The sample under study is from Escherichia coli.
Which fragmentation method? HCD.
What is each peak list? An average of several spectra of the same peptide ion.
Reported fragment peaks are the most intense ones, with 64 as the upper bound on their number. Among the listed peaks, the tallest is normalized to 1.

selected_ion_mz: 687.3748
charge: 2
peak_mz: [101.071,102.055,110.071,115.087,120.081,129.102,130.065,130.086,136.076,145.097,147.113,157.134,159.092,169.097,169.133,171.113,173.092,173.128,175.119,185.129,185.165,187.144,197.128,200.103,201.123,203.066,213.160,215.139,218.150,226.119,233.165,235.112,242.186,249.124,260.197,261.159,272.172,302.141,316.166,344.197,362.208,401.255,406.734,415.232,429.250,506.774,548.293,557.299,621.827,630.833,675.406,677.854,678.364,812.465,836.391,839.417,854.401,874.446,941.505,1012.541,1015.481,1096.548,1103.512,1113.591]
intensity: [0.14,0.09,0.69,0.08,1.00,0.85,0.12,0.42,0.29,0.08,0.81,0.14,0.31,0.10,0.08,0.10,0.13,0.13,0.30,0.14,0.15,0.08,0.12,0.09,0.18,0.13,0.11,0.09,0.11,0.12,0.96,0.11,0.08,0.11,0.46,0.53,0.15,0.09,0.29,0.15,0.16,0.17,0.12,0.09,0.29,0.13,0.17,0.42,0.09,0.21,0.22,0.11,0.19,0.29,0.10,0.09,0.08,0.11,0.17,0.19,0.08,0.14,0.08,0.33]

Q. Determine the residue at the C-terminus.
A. Lysine (K).

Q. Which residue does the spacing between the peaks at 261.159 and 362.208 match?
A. The gap comes to 101.049. The residue that fits is threonine (T), residue mass 101.048.

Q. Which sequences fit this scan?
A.
  LFTAEHTQSVLK [99%]

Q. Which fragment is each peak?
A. y1 (147.11); y2 (260.20); y6 (675.41); y7 (812.47); y7++ (406.73); y8 (941.51); y9 (1012.54); y9++ (506.77); y10 (1113.59); y10++ (557.30); y11++ (630.83); b2 (261.16); b3 (362.21); b9 (1015.48); y1-H2O (129.10); y1-NH3 (130.09); y2-H2O (242.19); y10-H2O++ (548.29); y11-H2O++ (621.83); b3-H2O (344.20); b4-H2O (415.23); b10-H2O (1096.55); a2 (233.17); precursor-H2O++ (678.36); int TA-CO (145.10); int TA (173.09); int VL-CO (185.17); int VL (213.16); int FT (249.12); immonium Q (101.07); immonium E (102.06); immonium H (110.07); immonium F (120.08)

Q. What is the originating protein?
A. Maltoporin (lamB, P02943), residues 239 to 250.

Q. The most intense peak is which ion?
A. m/z 120.081 is due to immonium F, that is, the immonium ion of phenylalanine.

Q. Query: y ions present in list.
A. y1, y2, y6, y7, y8, y9, y10 and y11.